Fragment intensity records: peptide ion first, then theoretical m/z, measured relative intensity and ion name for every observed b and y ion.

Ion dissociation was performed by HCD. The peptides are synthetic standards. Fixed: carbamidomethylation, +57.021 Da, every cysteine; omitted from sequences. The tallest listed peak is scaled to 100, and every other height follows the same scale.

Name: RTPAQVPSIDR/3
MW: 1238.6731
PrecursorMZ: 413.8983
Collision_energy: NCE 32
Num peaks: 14
175.119 34 y1
178.108 4 b3++
213.627 4 b4++
258.156 9 b2
277.656 3 b5++
290.146 3 y2
294.161 27 y5++
403.230 8 y3
426.246 44 b4
490.262 33 y4
554.305 90 b5
587.315 100 y5
653.373 7 b6
686.383 5 y6

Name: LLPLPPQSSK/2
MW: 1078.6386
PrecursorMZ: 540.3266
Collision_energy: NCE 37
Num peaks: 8
147.113 6 y1
227.175 5 b2
321.177 2 y3
322.174 26 y6++
546.288 21 y5
643.341 100 y6
756.425 4 y7
853.478 6 y8

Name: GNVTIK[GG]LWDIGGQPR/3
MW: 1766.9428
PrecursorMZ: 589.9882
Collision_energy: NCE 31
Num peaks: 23
172.072 48 b2
175.119 3 y1
271.140 15 b3
272.172 12 y2
314.182 4 y6++
372.188 9 b4
400.230 2 y3
457.252 16 y4
464.735 1 y8++
485.272 4 b5
514.273 100 y5
627.357 36 y6
642.346 20 y10++
698.888 9 y11++
727.410 5 b6
742.384 48 y7
749.412 6 y12++
798.946 1 y13++
840.494 6 b7
928.464 30 y8
1041.548 19 y9
1141.600 5 b9
1283.686 3 y10

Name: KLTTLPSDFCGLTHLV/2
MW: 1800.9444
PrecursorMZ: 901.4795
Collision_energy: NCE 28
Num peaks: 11
231.170 8 y2
343.234 17 b3
368.229 25 y3
444.282 8 b4
469.277 8 y4
557.366 83 b5
623.300 8 y11++
842.940 100 b15++
856.477 8 b8
946.482 8 y8
1245.593 100 y11

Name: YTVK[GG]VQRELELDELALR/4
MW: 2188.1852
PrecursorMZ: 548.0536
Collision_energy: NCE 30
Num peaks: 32
175.119 18 y1
180.124 2 y3++
236.666 7 y4++
265.118 12 b2
288.203 24 y2
358.701 1 y6++
359.240 100 y3
454.245 3 b10+++
472.324 51 y4
495.280 2 b7++
530.282 2 b12+++
559.801 9 b8++
601.367 28 y5
606.325 5 b4
616.343 16 b9++
642.365 2 y15+++
672.365 6 b16+++
678.878 1 y11++
680.865 39 b10++
705.393 5 b5
716.394 21 y6
737.407 9 b11++
742.907 2 y12++
792.441 2 y13++
794.920 18 b12++
829.478 3 y7
833.452 2 b6
859.441 11 b13++
989.553 2 b7
1118.595 2 b8
1231.679 2 b9
1360.722 2 b10

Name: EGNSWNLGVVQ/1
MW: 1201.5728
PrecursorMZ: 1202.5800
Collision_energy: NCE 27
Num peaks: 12
147.076 8 y1
246.145 21 y2
402.235 4 y4
515.319 19 y5
574.226 9 b5
629.362 31 y6
688.269 28 b6
801.353 72 b7
815.441 9 y7
858.374 30 b8
957.442 100 b9
1056.511 54 b10

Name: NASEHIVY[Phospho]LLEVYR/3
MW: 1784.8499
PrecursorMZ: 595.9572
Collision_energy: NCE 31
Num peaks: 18
175.119 24 y1
186.087 8 b2
338.182 15 y2
437.251 23 y3
497.705 20 b8++
566.293 100 y4
652.305 7 b6
679.377 43 y5
692.855 7 y10++
751.373 7 b7
792.461 19 y6
800.892 26 y12++
836.411 16 y13++
994.403 19 b8
1035.491 22 y7
1107.487 8 b9
1134.559 19 y8
1247.644 15 y9

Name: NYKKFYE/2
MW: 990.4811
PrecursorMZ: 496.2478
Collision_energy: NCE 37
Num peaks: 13
148.060 85 y1
278.114 12 b2
311.124 47 y2
357.695 5 y5++
406.208 4 b3
439.226 42 y6++
458.192 8 y3
534.303 6 b4
586.287 41 y4
681.372 15 b5
714.382 100 y5
844.435 5 b6
877.445 19 y6